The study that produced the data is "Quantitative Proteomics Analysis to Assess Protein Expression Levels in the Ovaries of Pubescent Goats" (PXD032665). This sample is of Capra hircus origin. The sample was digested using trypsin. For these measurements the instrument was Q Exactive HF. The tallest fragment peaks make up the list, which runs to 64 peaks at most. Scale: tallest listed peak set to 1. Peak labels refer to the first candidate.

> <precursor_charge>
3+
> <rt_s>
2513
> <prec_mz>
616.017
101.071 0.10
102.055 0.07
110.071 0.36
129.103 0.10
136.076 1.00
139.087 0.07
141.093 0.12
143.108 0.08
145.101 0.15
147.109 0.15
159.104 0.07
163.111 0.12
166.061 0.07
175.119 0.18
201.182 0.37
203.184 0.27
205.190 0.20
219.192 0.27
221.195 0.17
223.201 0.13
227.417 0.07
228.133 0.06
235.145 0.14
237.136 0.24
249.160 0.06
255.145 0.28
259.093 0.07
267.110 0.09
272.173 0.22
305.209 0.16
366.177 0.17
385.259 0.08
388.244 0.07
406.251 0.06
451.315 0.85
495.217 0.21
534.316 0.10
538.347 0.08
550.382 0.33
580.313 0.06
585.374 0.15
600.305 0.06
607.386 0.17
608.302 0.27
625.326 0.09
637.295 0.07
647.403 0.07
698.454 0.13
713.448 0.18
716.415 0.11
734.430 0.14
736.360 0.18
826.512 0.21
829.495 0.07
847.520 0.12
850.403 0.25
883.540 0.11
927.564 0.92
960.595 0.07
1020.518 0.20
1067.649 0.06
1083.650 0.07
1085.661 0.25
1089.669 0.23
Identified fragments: y1 +K[+304.2054] at 451.315, y2 +V at 550.382, y3 +Y at 713.448, y5 +GL at 883.540, b2 +VH at 237.136, b3 +E at 366.177, b4 +E at 495.217, b5 +L at 608.302, b6 +Q at 736.360, b7 +N at 850.403, b9 +LG at 1020.518, immonium Q at 101.071, immonium E at 102.055, immonium H at 110.071, immonium Y at 136.076, whole tag at 305.209
Candidates, best first:
1) VHEELQNLGLYVK[+304.2054] (confidence 0.99)
PTMs: an iTRAQ 8-plex tag on K13
Molecular formula: C77[13C]7H136N21[15N]O24
Intensity explained: 40%
Bond coverage: 11 of 12
Order taken from the database: V1-H2